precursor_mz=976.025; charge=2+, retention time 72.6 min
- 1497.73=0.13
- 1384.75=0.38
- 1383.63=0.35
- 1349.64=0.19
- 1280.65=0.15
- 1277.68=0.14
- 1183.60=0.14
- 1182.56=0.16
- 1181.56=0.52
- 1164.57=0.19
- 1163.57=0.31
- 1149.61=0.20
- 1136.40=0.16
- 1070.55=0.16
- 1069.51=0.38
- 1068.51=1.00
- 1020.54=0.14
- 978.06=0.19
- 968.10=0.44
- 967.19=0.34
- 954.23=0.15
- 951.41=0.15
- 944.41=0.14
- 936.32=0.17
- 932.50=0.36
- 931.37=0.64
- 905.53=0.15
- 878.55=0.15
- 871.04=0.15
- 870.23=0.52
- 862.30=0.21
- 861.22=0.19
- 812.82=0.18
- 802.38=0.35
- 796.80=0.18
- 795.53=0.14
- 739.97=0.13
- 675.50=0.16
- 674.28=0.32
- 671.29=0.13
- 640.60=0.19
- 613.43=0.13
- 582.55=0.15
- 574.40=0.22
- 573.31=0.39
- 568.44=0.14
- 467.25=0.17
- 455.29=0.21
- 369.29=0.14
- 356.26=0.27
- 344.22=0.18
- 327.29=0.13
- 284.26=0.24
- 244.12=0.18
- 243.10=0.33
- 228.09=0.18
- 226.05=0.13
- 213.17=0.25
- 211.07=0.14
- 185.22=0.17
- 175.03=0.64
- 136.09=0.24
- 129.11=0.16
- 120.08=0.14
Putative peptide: KVQFAPPEAGPGPSAQTIR, probability 0.90
PTMs: none | Chemical formula: C87H139N25O26 | Calculated monoisotopic mass: 1950.0323 Da | Species: Homo sapiens | Observed mass: 1950.035 Da
Matched peaks: 120.08 imm F, 175.03 y1, 211.07 b2-NH3, 228.09 b2, 356.26 b3, 671.29 b6, 951.41 b9-NH3, 967.19 p-H2O++, 1280.65 y13

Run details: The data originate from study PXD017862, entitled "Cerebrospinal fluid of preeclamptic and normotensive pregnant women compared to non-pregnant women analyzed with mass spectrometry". The sample was obtained from Homo sapiens. The sample: material: cerebrospinal fluid; clinical group: preeclampsia. The digesting enzyme was trypsin. Measurements were performed with Orbitrap Fusion Lumos as the instrument. Fragment m/z values are accurate only to about 0.5.